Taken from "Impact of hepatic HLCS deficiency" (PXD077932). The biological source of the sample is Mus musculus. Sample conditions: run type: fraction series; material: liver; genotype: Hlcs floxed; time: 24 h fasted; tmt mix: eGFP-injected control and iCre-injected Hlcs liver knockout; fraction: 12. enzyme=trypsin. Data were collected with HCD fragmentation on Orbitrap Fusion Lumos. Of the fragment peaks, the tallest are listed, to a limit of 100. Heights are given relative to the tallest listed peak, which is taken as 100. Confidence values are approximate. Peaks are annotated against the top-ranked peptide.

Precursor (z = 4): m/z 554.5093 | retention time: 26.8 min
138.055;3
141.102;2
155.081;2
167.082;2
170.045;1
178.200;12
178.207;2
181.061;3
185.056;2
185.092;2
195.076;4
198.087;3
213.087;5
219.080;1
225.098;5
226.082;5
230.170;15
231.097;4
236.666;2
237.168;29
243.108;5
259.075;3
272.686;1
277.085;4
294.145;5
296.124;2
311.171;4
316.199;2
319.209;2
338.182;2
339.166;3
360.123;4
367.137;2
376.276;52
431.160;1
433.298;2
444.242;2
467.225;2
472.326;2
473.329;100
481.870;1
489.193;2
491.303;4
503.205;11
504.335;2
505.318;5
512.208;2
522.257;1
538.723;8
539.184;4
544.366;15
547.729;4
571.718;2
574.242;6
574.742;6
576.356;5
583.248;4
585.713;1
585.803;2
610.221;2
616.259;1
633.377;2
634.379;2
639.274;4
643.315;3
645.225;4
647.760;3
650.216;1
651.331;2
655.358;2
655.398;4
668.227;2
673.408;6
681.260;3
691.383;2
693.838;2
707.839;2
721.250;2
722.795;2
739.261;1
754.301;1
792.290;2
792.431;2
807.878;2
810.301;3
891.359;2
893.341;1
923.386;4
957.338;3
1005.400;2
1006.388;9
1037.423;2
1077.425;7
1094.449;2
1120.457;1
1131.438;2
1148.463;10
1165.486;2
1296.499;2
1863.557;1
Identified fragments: 213.087 internal ET-H2O | 219.080 internal AM(+15.99) | 225.098 b2-H2O | 226.082 b2-NH3 | 230.170 intact tag | 231.097 internal ET | 237.168 y2++ | 243.108 b2 | 259.075 internal M(+15.99)E-H2O | 272.686 y3++ | 277.085 internal M(+15.99)E | 338.182 b3-H2O | 339.166 b3-NH3 | 367.137 internal DHN | 376.276 y1 | 467.225 b4-H2O | 473.329 y2 | 503.205 b9-H2O++ | 512.208 b9++ | 538.723 b10-H2O++ | 544.366 y3 | 547.729 b10++ | 574.242 b11-H2O++ | 574.742 b11-H2O++ iso1 | 583.248 b11++ | 639.274 b6-H2O | 647.760 b12-H2O++ | 655.398 y4-H2O | 673.408 y4 | 891.359 b8-NH3 | 1005.400 b9-H2O | 1006.388 b9-NH3 | 1077.425 b10-NH3 | 1094.449 b10 | 1148.463 b11-NH3 | 1165.486 b11
Leading candidate: QNLEGDHNDAAM(+15.99)ETEAPK(+229.16) - fairly high
PTMs: oxidation on M12 and a TMT 6/10/11-plex tag on K18 | Formula: C87[13C]4H144N25[15N]O36S | Theoretical neutral mass: 2214.0062 Da | Precursor mass error: +0.9 ppm | Bonds covered: 8 of 17 | Protein: Heat shock 70 kDa protein 4L (Hspa4l, P48722) | Residues: 501-518 | Measured neutral mass: 2214.008 Da | Order taken from the database: Q1-N2, L3-D9, M12-T14